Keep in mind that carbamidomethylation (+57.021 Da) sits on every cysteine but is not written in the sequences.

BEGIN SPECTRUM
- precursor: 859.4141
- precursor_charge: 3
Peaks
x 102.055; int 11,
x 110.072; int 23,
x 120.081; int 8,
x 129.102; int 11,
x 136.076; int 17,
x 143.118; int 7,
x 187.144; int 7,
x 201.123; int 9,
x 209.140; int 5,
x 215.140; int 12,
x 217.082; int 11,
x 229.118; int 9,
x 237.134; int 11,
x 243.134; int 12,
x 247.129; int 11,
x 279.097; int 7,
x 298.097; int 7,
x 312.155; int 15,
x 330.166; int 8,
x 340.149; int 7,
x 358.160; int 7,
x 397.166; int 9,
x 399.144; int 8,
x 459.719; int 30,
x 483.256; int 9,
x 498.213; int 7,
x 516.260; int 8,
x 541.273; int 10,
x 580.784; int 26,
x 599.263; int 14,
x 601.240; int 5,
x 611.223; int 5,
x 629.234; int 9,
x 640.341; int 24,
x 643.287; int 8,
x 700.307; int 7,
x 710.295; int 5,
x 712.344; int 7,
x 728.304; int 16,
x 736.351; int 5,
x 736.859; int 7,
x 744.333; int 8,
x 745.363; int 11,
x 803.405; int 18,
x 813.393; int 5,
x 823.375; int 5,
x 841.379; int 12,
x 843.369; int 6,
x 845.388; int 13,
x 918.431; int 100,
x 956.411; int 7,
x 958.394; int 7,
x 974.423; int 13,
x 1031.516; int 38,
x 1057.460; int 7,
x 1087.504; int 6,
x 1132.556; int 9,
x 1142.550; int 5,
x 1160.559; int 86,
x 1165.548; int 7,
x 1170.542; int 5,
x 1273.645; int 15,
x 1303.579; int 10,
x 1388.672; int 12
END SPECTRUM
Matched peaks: none made
Potential peptides: no confident match
Measured neutral mass: 2575.220 Da

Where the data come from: The material is from Homo sapiens. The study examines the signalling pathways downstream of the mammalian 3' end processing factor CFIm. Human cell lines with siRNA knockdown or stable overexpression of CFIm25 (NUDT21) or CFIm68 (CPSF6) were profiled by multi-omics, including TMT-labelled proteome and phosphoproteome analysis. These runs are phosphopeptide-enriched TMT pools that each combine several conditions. The sample: material: cultured cells (cell line). What were the spectra measured on? Q Exactive HF.